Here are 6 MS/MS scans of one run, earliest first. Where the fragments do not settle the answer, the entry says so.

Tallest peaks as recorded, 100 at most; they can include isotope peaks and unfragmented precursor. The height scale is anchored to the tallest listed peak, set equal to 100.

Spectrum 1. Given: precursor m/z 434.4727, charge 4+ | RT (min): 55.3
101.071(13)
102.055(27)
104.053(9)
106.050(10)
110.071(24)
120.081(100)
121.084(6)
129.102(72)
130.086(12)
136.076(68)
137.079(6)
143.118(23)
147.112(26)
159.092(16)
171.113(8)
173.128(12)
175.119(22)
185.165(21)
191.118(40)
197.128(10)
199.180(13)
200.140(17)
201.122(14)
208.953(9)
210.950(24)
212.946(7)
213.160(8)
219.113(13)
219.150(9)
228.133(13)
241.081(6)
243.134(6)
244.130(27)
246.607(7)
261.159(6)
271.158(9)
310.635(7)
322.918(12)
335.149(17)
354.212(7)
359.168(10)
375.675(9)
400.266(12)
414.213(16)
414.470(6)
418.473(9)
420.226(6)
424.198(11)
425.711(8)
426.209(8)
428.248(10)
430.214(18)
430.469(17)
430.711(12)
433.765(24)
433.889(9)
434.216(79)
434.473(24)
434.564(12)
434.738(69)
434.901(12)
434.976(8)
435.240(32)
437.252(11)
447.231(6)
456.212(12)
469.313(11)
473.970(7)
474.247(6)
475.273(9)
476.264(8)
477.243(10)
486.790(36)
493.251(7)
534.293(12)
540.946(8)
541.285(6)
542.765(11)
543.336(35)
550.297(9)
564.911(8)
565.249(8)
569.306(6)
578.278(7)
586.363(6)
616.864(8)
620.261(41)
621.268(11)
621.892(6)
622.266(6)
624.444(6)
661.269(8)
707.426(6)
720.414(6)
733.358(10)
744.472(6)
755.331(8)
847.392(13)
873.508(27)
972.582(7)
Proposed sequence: KM[Oxidation]EKELINLAT[Dehydrated]MC[Carbamidomethyl]R [35%] or none of these [65%]
Ion assignments:
| m/z | ion |
|---|---|
| 175.119 | y1 |
| 335.149 | y2 |
| 620.261 | y5 |
| 310.635 | y5^2+ |
| 847.392 | y7 |
| 424.198 | y7^2+ |
| 493.251 | b8-17^2+ |
| 418.473 | precursor-64^4+ |
| 430.214 | precursor-17^4+ |
| 434.473 | precursor^4+ |
| 102.055 | imm(E) |
| 104.053 | imm(M) |
| 430.469 | precursor-17^4+ isotope |
| 621.268 | y5 isotope |
| 622.266 | y5 2nd isotope |

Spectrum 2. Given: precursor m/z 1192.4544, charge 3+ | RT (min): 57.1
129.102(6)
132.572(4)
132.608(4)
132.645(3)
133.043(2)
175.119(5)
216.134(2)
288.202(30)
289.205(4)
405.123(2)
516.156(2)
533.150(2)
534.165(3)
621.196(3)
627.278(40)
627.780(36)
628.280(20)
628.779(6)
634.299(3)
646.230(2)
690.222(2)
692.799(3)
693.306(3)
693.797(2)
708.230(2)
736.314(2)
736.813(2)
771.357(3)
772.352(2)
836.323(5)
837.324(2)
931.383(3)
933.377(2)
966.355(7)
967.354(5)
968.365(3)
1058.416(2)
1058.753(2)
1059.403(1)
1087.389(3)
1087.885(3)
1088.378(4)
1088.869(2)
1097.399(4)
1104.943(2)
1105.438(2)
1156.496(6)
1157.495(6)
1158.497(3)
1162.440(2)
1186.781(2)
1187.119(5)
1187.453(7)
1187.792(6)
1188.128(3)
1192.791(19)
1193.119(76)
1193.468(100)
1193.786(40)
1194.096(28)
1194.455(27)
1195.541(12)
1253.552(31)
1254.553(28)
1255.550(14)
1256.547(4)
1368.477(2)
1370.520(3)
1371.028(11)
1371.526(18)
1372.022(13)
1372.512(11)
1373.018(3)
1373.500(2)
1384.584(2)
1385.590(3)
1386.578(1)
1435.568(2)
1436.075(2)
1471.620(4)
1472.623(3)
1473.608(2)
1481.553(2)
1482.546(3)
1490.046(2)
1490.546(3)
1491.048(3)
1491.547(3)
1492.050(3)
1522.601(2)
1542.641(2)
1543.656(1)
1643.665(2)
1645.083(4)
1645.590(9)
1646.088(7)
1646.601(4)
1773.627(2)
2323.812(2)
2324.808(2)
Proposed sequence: SSDDESSKPC[Carbamidomethyl]C[Carbamidomethyl]DLC[Carbamidomethyl]MC[Carbamidomethyl]TASMPPQC[Carbamidomethyl]HC[Carbamidomethyl]ADIR [99%]
Ion assignments:
| m/z | ion |
|---|---|
| 175.119 | y1 |
| 288.202 | y2 |
| 634.299 | y5 |
| 771.357 | y6 |
| 931.383 | y7 |
| 1156.496 | y9 |
| 1253.552 | y10 |
| 627.278 | y10^2+ |
| 1384.584 | y11 |
| 692.799 | y11^2+ |
| 1471.620 | y12 |
| 736.314 | y12^2+ |
| 1542.641 | y13 |
| 1370.520 | y22^2+ |
| 405.123 | b4 |
| 534.165 | b5 |
| 621.196 | b6 |
| 708.230 | b7 |
| 836.323 | b8 |
| 933.377 | b9 |
| 1368.477 | b12 |
| 1481.553 | b13 |
| 516.156 | b5-18 |
| 690.222 | b7-18 |
| 1087.389 | b19-18^2+ |
| 1186.781 | precursor-17^3+ |
| 216.134 | int SK |
| 533.150 | int PC[Carbamidomethyl]C[Carbamidomethyl]D |
| 646.230 | int PC[Carbamidomethyl]C[Carbamidomethyl]DL |
| 133.043 | imm(C(cam)) |
| 289.205 | y2 isotope |
| 627.780 | y10^2+ isotope |
| 628.280 | y10^2+ 2nd isotope |
| 628.779 | y10^2+ 3rd isotope |
| 693.306 | y11^2+ isotope |
| 736.813 | y12^2+ isotope |
| 837.324 | b8 isotope |
| 1087.885 | b19-18^2+ isotope |
| 1088.378 | b19-18^2+ 2nd isotope |
| 1157.495 | y9 isotope |
| 1158.497 | y9 2nd isotope |
| 1187.119 | precursor-17^3+ isotope |
| 1187.453 | precursor-17^3+ 2nd isotope |
| 1187.792 | precursor-17^3+ 3rd isotope |
| 1254.553 | y10 isotope |
| 1255.550 | y10 2nd isotope |
| 1256.547 | y10 3rd isotope |
| 1385.590 | y11 isotope |
| 1472.623 | y12 isotope |
| 1482.546 | b13 isotope |
| 1543.656 | y13 isotope |

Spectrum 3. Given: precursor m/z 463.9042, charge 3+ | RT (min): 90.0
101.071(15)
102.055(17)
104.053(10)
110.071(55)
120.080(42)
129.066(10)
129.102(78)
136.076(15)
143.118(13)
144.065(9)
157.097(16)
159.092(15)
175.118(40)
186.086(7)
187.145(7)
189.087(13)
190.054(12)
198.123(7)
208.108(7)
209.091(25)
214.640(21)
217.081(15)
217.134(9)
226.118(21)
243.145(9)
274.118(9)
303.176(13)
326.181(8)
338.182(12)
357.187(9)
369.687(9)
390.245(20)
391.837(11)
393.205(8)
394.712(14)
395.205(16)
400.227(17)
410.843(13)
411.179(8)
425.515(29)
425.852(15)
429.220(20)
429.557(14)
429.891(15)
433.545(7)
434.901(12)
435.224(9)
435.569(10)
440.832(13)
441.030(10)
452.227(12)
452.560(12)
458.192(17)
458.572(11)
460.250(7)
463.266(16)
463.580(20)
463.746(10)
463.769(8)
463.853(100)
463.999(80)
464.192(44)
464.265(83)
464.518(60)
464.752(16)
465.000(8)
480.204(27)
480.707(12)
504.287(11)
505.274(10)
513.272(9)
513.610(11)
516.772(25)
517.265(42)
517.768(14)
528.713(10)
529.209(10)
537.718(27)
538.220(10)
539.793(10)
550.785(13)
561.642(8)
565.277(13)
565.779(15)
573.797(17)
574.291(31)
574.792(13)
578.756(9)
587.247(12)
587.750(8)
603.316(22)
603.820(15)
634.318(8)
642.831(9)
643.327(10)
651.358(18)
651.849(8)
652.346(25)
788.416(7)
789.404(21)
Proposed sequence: NKNPFHFN[Deamidated]SKR [95%]
Ion assignments:
| m/z | ion |
|---|---|
| 175.118 | y1 |
| 390.245 | y3 |
| 505.274 | y4 |
| 652.346 | y5 |
| 789.404 | y6 |
| 395.205 | y6^2+ |
| 517.265 | y8^2+ |
| 574.291 | y9^2+ |
| 243.145 | b2 |
| 357.187 | b3 |
| 369.687 | b6^2+ |
| 634.318 | y5-18 |
| 565.277 | y9-18^2+ |
| 565.779 | y9-17^2+ |
| 226.118 | b2-17 |
| 110.071 | imm(H) |
| 120.080 | imm(F) |
| 517.768 | y8^2+ isotope |
| 574.792 | y9^2+ isotope |

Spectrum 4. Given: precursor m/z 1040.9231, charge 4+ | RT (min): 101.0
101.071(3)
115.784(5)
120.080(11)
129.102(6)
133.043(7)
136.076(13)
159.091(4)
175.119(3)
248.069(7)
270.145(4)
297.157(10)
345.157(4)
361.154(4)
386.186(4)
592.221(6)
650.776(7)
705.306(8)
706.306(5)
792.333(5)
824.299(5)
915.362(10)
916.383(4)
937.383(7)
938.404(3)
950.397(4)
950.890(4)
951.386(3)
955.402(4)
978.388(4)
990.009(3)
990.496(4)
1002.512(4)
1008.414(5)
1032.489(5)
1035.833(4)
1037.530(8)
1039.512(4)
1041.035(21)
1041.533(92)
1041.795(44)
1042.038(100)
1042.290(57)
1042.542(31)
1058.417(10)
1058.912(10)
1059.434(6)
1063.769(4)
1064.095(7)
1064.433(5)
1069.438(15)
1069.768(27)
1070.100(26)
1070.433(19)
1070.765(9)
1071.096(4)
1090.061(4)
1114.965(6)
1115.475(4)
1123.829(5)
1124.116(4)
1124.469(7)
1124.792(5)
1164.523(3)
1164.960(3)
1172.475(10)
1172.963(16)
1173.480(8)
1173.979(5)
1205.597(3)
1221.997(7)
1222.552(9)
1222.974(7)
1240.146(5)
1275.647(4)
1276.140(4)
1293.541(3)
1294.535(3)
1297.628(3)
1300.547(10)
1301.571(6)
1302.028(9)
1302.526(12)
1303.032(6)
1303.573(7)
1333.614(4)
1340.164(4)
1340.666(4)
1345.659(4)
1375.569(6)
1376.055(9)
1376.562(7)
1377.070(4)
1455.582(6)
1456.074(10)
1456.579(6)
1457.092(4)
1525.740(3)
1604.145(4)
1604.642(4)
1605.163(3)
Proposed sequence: SC[Carbamidomethyl]IC[Carbamidomethyl]ALSYPAQC[Carbamidomethyl]FC[Carbamidomethyl]VDITDFC[Carbamidomethyl]YEPC[Carbamidomethyl]KPS[Dehydrated]EDDKEN [30%] or SC[Carbamidomethyl]IC[Carbamidomethyl]ALSYPAQC[Carbamidomethyl]FC[Carbamidomethyl]VDITDFC[Carbamidomethyl]YEPC[Carbamidomethyl]KPSEDDKE[Dehydrated]N [15%] or SC[Carbamidomethyl]IC[Carbamidomethyl]ALSYPAQC[Carbamidomethyl]FC[Carbamidomethyl]VDITDFC[Carbamidomethyl]YEPC[Carbamidomethyl]KPSE[Dehydrated]DDKEN [15%] or SC[Carbamidomethyl]IC[Carbamidomethyl]ALSYPAQC[Carbamidomethyl]FC[Carbamidomethyl]VDITDFC[Carbamidomethyl]YEPC[Carbamidomethyl]KPSED[Dehydrated]DKEN [10%] or none of these [30%]
Ion assignments for the leading candidate:
| m/z | ion |
|---|---|
| 915.362 | y8 |
| 1300.547 | y11 |
| 650.776 | y11^2+ |
| 950.397 | y15^2+ |
| 1058.417 | y17^2+ |
| 1114.965 | y18^2+ |
| 1172.475 | y19^2+ |
| 1221.997 | y20^2+ |
| 1302.028 | y21^2+ |
| 1375.569 | y22^2+ |
| 1455.582 | y23^2+ |
| 1069.438 | y26^3+ |
| 950.890 | y31^4+ |
| 248.069 | b2 |
| 361.154 | b3 |
| 592.221 | b5 |
| 705.306 | b6 |
| 792.333 | b7 |
| 955.402 | b8 |
| 937.383 | b8-18 |
| 297.157 | int PAQ |
| 345.157 | int IC[Carbamidomethyl]A |
| 386.186 | int PC[Carbamidomethyl]K |
| 101.071 | imm(Q) |
| 120.080 | imm(F) |
| 133.043 | imm(C(cam)) |
| 136.076 | imm(Y) |
| 706.306 | b6 isotope |
| 1058.912 | y17^2+ isotope |
| 1069.768 | y26^3+ isotope |
| 1070.100 | y26^3+ 2nd isotope |
| 1070.433 | y26^3+ 3rd isotope |
| 1115.475 | y18^2+ isotope |
| 1302.526 | y21^2+ isotope |
| 1303.032 | y21^2+ 2nd isotope |
| 1456.074 | y23^2+ isotope |
| 1456.579 | y23^2+ 2nd isotope |
| 1457.092 | y23^2+ 3rd isotope |

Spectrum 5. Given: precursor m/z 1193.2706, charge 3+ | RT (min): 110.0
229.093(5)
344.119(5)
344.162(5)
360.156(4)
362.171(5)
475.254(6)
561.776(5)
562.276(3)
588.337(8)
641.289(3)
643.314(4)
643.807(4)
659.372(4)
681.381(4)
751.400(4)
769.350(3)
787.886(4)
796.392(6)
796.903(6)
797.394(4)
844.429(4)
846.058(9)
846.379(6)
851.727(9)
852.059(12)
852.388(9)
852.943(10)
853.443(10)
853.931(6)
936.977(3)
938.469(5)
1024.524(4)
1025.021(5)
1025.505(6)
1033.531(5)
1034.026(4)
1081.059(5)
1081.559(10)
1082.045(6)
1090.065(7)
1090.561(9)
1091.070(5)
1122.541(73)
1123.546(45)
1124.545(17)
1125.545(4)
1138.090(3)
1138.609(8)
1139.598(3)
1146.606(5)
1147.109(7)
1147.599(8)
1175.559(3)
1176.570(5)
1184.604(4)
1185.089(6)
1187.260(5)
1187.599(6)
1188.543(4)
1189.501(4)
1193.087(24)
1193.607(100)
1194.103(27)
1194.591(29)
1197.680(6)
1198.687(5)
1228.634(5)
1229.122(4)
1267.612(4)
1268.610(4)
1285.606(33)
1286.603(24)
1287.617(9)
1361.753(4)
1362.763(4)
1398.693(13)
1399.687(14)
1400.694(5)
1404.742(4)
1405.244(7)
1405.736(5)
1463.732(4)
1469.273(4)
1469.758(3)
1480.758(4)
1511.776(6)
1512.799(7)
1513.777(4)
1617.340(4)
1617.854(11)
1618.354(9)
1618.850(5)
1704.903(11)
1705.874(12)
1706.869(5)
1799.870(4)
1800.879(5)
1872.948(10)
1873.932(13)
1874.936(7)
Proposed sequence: NNDPSLQ[Deamidated]GNRLGPVQLPYTLLYPSSEEGLTFR picked at isotope +1 [85%] or none of these [15%]
Ion assignments:
| m/z | ion |
|---|---|
| 938.469 | y8 |
| 1025.505 | y9 |
| 1122.541 | y10 |
| 561.776 | y10^2+ |
| 1285.606 | y11 |
| 643.314 | y11^2+ |
| 1398.693 | y12 |
| 1511.776 | y13 |
| 1872.948 | y16 |
| 936.977 | y16^2+ |
| 1617.340 | y29^2+ |
| 229.093 | b2 |
| 344.119 | b3 |
| 641.289 | b6 |
| 1267.612 | b12 |
| 1463.732 | b14 |
| 796.392 | b15^2+ |
| 1704.903 | b16 |
| 852.943 | b16^2+ |
| 1033.531 | b19^2+ |
| 1090.065 | b20^2+ |
| 1146.606 | b21^2+ |
| 787.886 | b15-17^2+ |
| 844.429 | b16-17^2+ |
| 1024.524 | b19-18^2+ |
| 1081.059 | b20-18^2+ |
| 1081.559 | b20-17^2+ |
| 1187.260 | precursor-17^3+ |
| 344.162 | int PYT-18 |
| 362.171 | int PYT |
| 475.254 | int LPYT |
| 588.337 | int PYTLL |
| 751.400 | int PYTLLY |
| 562.276 | y10^2+ isotope |
| 853.443 | b16^2+ isotope |
| 1025.021 | b19-18^2+ isotope |
| 1034.026 | b19^2+ isotope |
| 1090.561 | b20^2+ isotope |
| 1091.070 | b20^2+ 2nd isotope |
| 1123.546 | y10 isotope |
| 1124.545 | y10 2nd isotope |
| 1125.545 | y10 3rd isotope |
| 1147.109 | b21^2+ isotope |
| 1187.599 | precursor-17^3+ isotope |
| 1268.610 | b12 isotope |
| 1286.603 | y11 isotope |
| 1287.617 | y11 2nd isotope |
| 1399.687 | y12 isotope |
| 1400.694 | y12 2nd isotope |
| 1617.854 | y29^2+ isotope |
| 1618.354 | y29^2+ 2nd isotope |
| 1618.850 | y29^2+ 3rd isotope |

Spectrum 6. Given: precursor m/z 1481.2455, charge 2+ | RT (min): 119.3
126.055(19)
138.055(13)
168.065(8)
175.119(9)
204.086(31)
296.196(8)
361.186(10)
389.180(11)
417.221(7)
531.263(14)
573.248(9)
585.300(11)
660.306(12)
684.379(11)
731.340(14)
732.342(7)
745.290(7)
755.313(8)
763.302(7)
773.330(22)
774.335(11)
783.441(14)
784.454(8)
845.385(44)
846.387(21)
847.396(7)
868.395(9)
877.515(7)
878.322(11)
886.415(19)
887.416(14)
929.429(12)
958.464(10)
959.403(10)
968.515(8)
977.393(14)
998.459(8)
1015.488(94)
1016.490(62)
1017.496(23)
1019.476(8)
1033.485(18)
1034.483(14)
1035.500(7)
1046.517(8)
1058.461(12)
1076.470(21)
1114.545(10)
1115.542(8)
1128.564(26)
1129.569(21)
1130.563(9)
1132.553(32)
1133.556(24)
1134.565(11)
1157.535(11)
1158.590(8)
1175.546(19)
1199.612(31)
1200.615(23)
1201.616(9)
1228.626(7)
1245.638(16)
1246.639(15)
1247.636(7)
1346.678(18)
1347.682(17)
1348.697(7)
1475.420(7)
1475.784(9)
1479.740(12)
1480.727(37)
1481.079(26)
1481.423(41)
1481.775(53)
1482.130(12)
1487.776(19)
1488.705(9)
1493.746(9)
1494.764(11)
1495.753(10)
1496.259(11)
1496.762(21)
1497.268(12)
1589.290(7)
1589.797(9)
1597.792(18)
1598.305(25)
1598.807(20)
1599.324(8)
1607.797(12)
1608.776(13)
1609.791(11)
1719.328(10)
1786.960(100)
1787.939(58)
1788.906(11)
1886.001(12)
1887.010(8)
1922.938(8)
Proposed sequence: SSESGDTVDVVVPPLAESISDGTLAQFLK [90%]
Ion assignments:
| m/z | ion |
|---|---|
| 877.515 | y8 |
| 1786.960 | y17 |
| 1886.001 | y18 |
| 763.302 | b8 |
| 878.322 | b9 |
| 977.393 | b10 |
| 1076.470 | b11 |
| 1175.546 | b12 |
| 745.290 | b8-18 |
| 959.403 | b10-18 |
| 1058.461 | b11-18 |
| 1157.535 | b12-18 |
| 296.196 | int VVP |
| 1887.010 | y18 isotope |

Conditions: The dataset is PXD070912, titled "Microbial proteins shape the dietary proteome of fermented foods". Recorded for this sample: material: tempeh; extract: SDS lysate, S-Trap tryptic peptides. Digest: trypsin. Spectra from Orbitrap Exploris 480, fragmentation method HCD.